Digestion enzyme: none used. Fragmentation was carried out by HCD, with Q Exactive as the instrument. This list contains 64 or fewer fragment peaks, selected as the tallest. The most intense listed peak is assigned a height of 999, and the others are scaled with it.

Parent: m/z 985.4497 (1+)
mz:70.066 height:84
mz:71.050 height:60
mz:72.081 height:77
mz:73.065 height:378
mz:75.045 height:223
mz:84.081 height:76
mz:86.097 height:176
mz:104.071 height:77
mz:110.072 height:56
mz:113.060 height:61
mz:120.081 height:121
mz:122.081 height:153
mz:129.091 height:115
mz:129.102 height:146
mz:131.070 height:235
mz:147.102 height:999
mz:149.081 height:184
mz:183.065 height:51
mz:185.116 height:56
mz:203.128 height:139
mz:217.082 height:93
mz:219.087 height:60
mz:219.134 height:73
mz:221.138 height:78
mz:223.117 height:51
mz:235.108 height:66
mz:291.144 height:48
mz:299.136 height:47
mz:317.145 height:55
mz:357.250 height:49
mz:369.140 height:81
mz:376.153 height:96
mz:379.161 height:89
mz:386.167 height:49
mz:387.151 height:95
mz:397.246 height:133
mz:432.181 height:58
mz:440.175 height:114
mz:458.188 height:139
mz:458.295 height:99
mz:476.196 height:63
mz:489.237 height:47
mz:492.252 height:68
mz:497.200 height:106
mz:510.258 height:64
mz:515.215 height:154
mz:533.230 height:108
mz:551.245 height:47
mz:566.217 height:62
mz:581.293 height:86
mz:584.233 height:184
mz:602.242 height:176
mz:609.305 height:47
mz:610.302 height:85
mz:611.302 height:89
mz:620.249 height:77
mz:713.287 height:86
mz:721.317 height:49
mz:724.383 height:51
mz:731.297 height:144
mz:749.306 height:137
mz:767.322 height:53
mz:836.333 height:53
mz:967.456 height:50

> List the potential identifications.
{"SESTAGSFSL": "99%"}

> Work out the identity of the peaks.
219.134 -> y2 +SL, 510.258 -> y5 +GSF, 581.293 -> y6 +A, 217.082 -> b2 +SE, 476.196 -> b5 +STA, 620.249 -> b7 +GS, 767.322 -> b8 +F, 458.188 -> b5-H2O, 515.215 -> b6-H2O, 602.242 -> b7-H2O, 749.306 -> b8-H2O, 317.145 -> STAG internal, 379.161 -> GSFS internal, 86.097 -> L/I immonium, 120.081 -> F immonium

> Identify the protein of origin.
Tyrosine-protein kinase Lck (LCK, P06239), residues 156 to 165.

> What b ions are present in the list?
b2, b5, b7 and b8.

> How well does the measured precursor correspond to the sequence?
Since the calculated m/z is 985.4473, the error works out to +2.5 ppm.